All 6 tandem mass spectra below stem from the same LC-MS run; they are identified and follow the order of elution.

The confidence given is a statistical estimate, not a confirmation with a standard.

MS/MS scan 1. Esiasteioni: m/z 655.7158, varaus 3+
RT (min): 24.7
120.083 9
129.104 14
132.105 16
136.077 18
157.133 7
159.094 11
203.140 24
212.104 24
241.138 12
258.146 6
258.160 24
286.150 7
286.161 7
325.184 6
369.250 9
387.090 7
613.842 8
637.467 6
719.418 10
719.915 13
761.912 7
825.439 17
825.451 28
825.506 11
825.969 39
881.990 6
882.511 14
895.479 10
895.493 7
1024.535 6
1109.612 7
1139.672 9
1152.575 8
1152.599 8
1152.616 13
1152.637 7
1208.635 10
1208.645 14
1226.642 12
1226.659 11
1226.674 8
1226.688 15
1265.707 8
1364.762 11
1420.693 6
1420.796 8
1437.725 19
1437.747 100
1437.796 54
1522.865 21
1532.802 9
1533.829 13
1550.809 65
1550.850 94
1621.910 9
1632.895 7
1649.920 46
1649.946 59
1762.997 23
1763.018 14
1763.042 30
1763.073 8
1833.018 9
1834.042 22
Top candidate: WVKELQRQASPNIVIAL - high
Intensity explained: 39%
Peak annotations: imm W = 159.094; y2+ = 203.140; a2+ = 258.160; b2+ = 286.150; b10++ = 613.842; b14++ = 825.451; b15++ = 881.990; b10-H2O+ = 1208.645; b10+ = 1226.659; b12+ = 1437.747; b13-NH3+ = 1533.829; b13+ = 1550.850; a14+ = 1621.910; b14-NH3+ = 1632.895; b14+ = 1649.920; b15+ = 1762.997; b16+ = 1834.042

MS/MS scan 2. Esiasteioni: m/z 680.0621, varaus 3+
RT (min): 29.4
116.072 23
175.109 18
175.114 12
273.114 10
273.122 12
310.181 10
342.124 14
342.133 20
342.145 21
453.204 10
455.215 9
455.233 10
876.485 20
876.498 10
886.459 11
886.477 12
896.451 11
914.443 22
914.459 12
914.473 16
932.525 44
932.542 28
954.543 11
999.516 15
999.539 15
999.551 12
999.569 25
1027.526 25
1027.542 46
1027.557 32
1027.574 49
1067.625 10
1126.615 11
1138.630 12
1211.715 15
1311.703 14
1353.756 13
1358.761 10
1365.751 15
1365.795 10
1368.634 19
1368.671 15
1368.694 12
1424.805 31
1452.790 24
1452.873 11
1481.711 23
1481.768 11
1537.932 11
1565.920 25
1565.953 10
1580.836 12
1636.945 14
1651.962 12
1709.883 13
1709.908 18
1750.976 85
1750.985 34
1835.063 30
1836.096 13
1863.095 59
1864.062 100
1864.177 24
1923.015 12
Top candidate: SQGLLDRKEVLGGVIAGGLVG - high
Intensity explained: 24%; Protein match: Syndecan-1 (SDC1, P18827)
Peak annotations: y2+ = 175.109; b3+ = 273.122; b19++ = 932.542; a9+ = 999.569; b9+ = 1027.557; b10+ = 1126.615; b13+ = 1353.756; b15+ = 1565.920; b16+ = 1636.945; b18+ = 1750.985; b19+ = 1864.062

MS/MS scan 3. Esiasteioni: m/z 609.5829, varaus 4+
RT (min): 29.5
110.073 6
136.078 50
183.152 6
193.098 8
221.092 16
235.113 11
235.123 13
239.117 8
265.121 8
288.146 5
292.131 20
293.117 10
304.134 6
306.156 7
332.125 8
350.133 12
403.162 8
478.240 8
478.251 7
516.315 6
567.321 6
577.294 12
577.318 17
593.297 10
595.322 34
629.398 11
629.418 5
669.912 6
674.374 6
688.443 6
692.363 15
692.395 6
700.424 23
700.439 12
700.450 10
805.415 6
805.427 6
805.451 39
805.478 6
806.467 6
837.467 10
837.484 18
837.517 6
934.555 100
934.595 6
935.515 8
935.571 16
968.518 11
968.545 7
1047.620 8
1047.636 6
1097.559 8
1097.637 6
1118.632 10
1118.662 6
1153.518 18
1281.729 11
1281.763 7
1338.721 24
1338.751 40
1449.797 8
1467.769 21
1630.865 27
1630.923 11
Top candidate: GVTHTVPIYEGYALPHAILRLD - very high
Intensity explained: 62%
Peak annotations: imm H = 110.073; imm Y = 136.078; GY-CO internal = 193.098; GY internal = 221.092; GYA internal = 292.131; PHA internal = 306.156; YEG-H2O internal = 332.125; YEG internal = 350.133; b5-H2O+ = 478.240; y4+ = 516.315; a6+ = 567.321; b6-H2O+ = 577.318; b6+ = 595.322; y5+ = 629.398; b7-H2O+ = 674.374; b7+ = 692.363; y6+ = 700.439; b8+ = 805.451; y7+ = 837.484; y8+ = 934.555; b9+ = 968.518; y9+ = 1047.636; b10+ = 1097.559; y10+ = 1118.662; y11+ = 1281.729; y12+ = 1338.751; y13-H2O+ = 1449.797; y13+ = 1467.769; y14+ = 1630.865

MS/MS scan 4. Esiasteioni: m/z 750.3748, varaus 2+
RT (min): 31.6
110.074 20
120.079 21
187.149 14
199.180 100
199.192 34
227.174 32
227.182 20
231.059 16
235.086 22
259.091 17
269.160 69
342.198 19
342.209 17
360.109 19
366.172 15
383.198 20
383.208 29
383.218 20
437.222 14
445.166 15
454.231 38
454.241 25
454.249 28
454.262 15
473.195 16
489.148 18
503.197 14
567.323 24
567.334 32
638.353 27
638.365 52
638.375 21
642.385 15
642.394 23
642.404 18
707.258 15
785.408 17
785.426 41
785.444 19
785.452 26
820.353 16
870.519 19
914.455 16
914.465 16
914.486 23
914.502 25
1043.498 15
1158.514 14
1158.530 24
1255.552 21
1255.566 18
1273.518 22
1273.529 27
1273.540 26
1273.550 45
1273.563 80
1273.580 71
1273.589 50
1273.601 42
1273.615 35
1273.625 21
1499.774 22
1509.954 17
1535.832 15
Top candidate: LLDDEEFALANHL - very high
Intensity explained: 36%; Protein match: EH domain-containing protein 1 (EHD1, Q9H4M9)
Peak annotations: imm H = 110.074; imm F = 120.079; a2+ = 199.180; b2+ = 227.174; y2+ = 269.160; b3+ = 342.198; y3-NH3+ = 366.172; y3+ = 383.208; y4-NH3+ = 437.222; y4+ = 454.241; y5+ = 567.323; y6+ = 638.365; y7+ = 785.426; y8+ = 914.465; y9+ = 1043.498; y10+ = 1158.530; y11-H2O+ = 1255.552; y11+ = 1273.563

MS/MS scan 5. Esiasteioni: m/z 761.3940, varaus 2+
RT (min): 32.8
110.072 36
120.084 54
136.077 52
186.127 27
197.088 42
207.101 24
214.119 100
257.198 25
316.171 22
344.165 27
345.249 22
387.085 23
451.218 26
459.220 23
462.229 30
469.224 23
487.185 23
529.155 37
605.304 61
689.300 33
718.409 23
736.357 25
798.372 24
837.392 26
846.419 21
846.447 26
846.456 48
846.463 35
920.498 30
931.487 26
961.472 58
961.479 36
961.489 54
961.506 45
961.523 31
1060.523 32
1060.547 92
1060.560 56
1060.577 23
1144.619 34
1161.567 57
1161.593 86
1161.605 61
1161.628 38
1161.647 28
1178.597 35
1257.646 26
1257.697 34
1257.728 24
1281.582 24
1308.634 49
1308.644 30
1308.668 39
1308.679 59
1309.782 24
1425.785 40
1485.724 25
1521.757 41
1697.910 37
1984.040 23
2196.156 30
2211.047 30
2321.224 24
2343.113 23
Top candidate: VNFTVDQIRAIMD - very high
Intensity explained: 26%; Protein match: Elongation factor 2 (EEF2, P13639)
Peak annotations: a2+ = 186.127; b2+ = 214.119; AIM internal = 316.171; b3-NH3+ = 344.165; b4+ = 462.229; y5+ = 605.304; y7+ = 846.447; y8+ = 961.479; y9+ = 1060.547; b10+ = 1144.619; y10+ = 1161.593; b11+ = 1257.697; y11+ = 1308.668

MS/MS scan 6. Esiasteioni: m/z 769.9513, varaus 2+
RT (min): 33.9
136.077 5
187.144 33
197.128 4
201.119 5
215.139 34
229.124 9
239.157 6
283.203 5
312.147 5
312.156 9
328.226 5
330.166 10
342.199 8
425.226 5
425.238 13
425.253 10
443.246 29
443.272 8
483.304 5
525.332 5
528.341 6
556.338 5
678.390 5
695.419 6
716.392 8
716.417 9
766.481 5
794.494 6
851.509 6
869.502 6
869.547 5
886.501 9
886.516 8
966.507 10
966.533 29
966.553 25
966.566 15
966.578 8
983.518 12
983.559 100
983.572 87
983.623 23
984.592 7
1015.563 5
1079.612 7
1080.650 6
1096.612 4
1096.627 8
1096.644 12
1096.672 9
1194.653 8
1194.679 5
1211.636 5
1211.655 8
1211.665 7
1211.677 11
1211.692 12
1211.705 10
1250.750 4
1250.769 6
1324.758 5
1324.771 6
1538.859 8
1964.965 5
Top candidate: TLIDLPGITRVAVGN - very high
Intensity explained: 44%; Protein match: Interferon-induced GTP-binding protein Mx1 (MX1, P20591)
Peak annotations: a2+ = 187.144; b2-H2O+ = 197.128; b2+ = 215.139; b3+ = 328.226; b4-H2O+ = 425.238; b4+ = 443.246; a5+ = 528.341; b5+ = 556.338; b14-NH3++ = 695.419; y7+ = 716.417; y9+ = 886.516; y10-NH3+ = 966.533; y10+ = 983.559; y11-NH3+ = 1079.612; b10+ = 1080.650; y11+ = 1096.644; y12-NH3+ = 1194.653; y12+ = 1211.677; b12+ = 1250.750; y13+ = 1324.758

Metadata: The sample is from Homo sapiens. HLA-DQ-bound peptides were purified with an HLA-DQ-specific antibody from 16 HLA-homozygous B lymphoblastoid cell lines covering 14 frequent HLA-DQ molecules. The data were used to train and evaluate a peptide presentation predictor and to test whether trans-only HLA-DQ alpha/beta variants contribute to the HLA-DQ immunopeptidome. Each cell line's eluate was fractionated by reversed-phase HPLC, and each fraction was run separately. Sample conditions: run type: fraction series; strain: IHW09090; material: HLA-homozygous B lymphoblastoid cells; medium: RPMI with 15% fetal bovine serum and sodium pyruvate; extract: HLA-DQ-bound peptides (SPVL3 antibody affinity eluate); fraction: RP-HPLC fraction 24. The analysis was done without digesting the sample with a protease. The spectra were recorded on TripleTOF 5600.